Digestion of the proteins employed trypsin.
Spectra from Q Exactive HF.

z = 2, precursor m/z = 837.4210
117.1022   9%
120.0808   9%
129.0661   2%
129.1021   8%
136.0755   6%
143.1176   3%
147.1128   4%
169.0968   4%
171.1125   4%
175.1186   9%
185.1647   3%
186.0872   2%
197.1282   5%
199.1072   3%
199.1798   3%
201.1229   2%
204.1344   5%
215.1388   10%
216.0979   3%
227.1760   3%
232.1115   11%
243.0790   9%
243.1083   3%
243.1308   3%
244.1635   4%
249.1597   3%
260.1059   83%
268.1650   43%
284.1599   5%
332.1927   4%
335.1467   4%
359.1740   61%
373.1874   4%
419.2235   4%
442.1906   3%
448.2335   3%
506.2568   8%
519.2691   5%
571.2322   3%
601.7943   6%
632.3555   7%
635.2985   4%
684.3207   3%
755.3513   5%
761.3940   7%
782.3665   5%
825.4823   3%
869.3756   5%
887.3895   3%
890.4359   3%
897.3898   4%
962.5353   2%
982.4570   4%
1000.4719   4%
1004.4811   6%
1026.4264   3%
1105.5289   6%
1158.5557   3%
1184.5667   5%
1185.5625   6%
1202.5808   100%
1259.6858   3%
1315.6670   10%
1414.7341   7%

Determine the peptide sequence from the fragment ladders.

Precursor: m/z 837.4210; charge: 2+; neutral mass: 1672.827 Da.

Start at 19.018 (water plus a proton) and follow the y series from the C-terminus:
y1 175.1186: +156.1008 = R
y2 335.1467: +160.0281 = C(+57.02)
y3 448.2335: +113.0868 = L/I
y4 519.2691: +71.0356 = A
y5 632.3555: +113.0864 = L/I
y6 761.3940: +129.0385 = E
y7 890.4359: +129.0419 = E
y8 1004.4811: +114.0452 = N
y9 1105.5289: +101.0478 = T
y10 1202.5808: +97.0519 = P
y11 1315.6670: +113.0862 = L/I
y12 1414.7341: +99.0671 = V
Last y ion to whole peptide (MH+): 259.10 = a gap that could be C(+57.02) + V, or M + Q

b ladder as read from the N-terminus, with a proton (1.007) as the base:
b2 260.1059: +259.0986 = a gap that could be C(+57.02) + V, or M + Q
b3 359.1740: +99.0681 = V

What the steps support is [gap 259.0986]VLPTNEELALC(cam)R; they leave the rest open. Each L may be isoleucine.

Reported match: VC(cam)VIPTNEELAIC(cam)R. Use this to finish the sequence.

259.0986 Da is VC(cam), whose residues add up to 259.099.
Its calculated mass is 1672.828 Da, and the precursor gives 1672.827.

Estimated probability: 0.99
Peak annotations: {"1202.5808": "y10", "260.1059": "b2", "359.1740": "b3", "232.1115": "a2", "1315.6670": "y11", "175.1186": "y1", "632.3555": "y5", "1414.7341": "y12", "761.3940": "y6", "1105.5289": "y9", "1004.4811": "y8", "1185.5625": "y10-NH3", "601.7943": "y10^2", "1184.5667": "y10-H2O", "519.2691": "y4", "373.1874": "int(C(cam)VI)", "335.1467": "y2", "171.1125": "int(PT-CO)", "571.2322": "int(PTNEE)", "890.4359": "y7", "684.3207": "int(PTNEEL)", "199.1072": "int(PT)", "448.2335": "y3", "442.1906": "int(PTNE)", "216.0979": "int(TN)"}
Probably mixed in: EIETYHNLLEGGQEDFESSGAGK [z=3] - y1 147.1128, y2 204.1344, y4 332.1927, y5 419.2235, y6 506.2568, y7 635.2985, y8 782.3665, b7 887.3895, y9 897.3898, b8 1000.4719